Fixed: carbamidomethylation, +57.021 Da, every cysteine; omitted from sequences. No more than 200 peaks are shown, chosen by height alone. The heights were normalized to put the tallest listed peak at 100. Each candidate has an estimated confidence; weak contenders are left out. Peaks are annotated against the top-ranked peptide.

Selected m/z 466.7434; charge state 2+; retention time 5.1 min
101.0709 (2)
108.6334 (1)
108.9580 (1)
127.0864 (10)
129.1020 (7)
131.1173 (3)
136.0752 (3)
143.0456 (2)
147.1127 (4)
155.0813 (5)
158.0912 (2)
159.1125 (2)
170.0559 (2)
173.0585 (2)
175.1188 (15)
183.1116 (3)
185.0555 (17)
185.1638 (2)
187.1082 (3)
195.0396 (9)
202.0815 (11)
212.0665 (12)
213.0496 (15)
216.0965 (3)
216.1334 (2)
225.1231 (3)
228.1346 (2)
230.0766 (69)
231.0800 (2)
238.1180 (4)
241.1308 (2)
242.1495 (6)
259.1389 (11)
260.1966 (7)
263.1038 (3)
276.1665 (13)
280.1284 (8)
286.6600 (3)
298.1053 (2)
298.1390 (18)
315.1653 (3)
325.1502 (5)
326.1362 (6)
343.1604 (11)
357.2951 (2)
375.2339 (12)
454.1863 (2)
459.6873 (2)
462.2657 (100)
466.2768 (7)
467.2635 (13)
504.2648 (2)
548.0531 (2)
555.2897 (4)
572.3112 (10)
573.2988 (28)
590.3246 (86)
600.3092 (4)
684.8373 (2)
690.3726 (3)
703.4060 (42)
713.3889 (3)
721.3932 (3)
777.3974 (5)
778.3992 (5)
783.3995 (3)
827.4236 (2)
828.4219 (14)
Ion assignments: y4 (462.27) | y5 (590.32) | b2 (230.08) | y6 (703.41) | y5-NH3 (573.30) | b2-NH3 (213.05) | y1 (175.12) | y2 (276.17) | y3 (375.23) | b2-H2O (212.07) | a2 (202.08) | b3 (343.16) | y2-NH3 (259.14) | y5-H2O (572.31) | b3-NH3 (326.14) | int. LQ (242.15) | b3-H2O (325.15) | int. QS (216.10) | y5-H2O 2+ (286.66) | int. SV (187.11) | a3 (315.17) | int. SV-CO (159.11) | int. NL (228.13) | y1-NH3 (158.09) | b2 isotope (231.08) | Q immonium (101.07)
Interpretation: DNLQSVTR - 99%
Chemical formula: C37H65N13O15
Monoisotopic mass: 931.4723 Da
Precursor error: -0.1 ppm
Backbone bonds with an ion: 6 of 7
Neutral mass: 931.472 Da
Residues whose order the peaks leave open: D1-N2

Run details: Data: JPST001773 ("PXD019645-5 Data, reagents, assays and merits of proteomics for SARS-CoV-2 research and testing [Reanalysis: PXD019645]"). Deep-scale proteomes of cell line models used in SARS-CoV-2 research (Calu-3, Caco-2, ACE2-transfected A549, Vero E6) and proteome changes upon viral infection of Vero E6 cells, reanalysed here. Protein cleavage by trypsin. Tandem mass spectra were obtained on Orbitrap Fusion Lumos.